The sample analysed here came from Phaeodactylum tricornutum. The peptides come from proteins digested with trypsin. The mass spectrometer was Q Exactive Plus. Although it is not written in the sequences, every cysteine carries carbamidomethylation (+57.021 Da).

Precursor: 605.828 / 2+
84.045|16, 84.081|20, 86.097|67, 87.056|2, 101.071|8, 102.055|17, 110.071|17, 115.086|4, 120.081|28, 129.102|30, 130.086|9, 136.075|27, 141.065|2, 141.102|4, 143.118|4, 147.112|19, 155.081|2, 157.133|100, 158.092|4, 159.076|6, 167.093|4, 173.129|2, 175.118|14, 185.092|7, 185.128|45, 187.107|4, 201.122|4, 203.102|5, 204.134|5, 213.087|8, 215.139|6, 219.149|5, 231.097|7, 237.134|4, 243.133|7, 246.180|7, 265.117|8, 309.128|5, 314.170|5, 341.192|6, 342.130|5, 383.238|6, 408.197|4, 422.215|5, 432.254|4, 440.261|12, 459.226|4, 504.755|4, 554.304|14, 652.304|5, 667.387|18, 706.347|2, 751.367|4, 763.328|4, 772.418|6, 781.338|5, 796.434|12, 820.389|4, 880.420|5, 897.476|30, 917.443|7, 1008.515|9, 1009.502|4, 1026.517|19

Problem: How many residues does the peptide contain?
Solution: Residues: 11.

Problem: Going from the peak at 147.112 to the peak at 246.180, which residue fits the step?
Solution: Taking the difference yields 99.068, in agreement with valine (V), residue mass 99.068.

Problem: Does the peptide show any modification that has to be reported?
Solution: No reportable modification.

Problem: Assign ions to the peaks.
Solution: y1 = 147.112 | y2 = 246.180 | y3 = 383.238 | y4 = 440.261 | y5 = 554.304 | y6 = 667.387 | y7 = 796.434 | y8 = 897.476 | y9 = 1026.517 | b2 = 185.128 | b3 = 314.170 | y1-H2O = 129.102 | y1-NH3 = 130.086 | y9-H2O = 1008.515 | y9-NH3 = 1009.502 | y9-H2O++ = 504.755 | a2 = 157.133 | internal ET-CO = 203.102 | internal ET-H2O = 213.087 | internal LE-CO = 215.139 | internal ET = 231.097 | internal HV = 237.134 | internal LE = 243.133 | internal NGH = 309.128 | internal NGHV = 408.197 | internal LNGH = 422.215 | imm. E-H2O = 84.045 | imm. K-NH3 = 84.081 | imm. L/I = 86.097 | imm. N = 87.056 | imm. E = 102.055 | imm. H = 110.071

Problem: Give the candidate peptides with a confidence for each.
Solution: ALETELNGHVK, probability 99%

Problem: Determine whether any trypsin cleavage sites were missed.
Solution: There are none.

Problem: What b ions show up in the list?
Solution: b2 and b3.

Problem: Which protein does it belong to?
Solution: Annexin (PHATR_44109, B5Y5D4), residues 235 to 245.